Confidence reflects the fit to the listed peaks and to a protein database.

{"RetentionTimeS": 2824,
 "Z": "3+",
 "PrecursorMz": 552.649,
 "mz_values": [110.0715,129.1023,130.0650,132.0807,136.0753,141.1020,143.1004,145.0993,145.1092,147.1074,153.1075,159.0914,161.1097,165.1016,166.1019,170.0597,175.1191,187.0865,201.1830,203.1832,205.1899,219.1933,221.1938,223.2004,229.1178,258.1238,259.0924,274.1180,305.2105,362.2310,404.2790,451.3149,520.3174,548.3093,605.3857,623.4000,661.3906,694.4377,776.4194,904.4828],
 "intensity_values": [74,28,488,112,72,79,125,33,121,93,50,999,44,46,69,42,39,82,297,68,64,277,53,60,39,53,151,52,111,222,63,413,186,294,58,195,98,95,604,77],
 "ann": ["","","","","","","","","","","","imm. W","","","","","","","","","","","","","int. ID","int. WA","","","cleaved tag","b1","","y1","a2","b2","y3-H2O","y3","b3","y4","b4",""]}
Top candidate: [iTRAQ8plex]-GWIDWAATK[iTRAQ8plex]
Confidence: 99%
Modifications: an iTRAQ 8-plex tag on the N-terminus and an iTRAQ 8-plex tag on K9 | Chemical formula: C64[13C]14H118N18[15N]2O19 | Monoisotopic mass: 1654.9293 Da | Matched intensity: 55% | Bond coverage: 7 of 8 | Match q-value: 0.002

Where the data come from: The enzyme used for digestion was trypsin. Spectrometer: Q Exactive.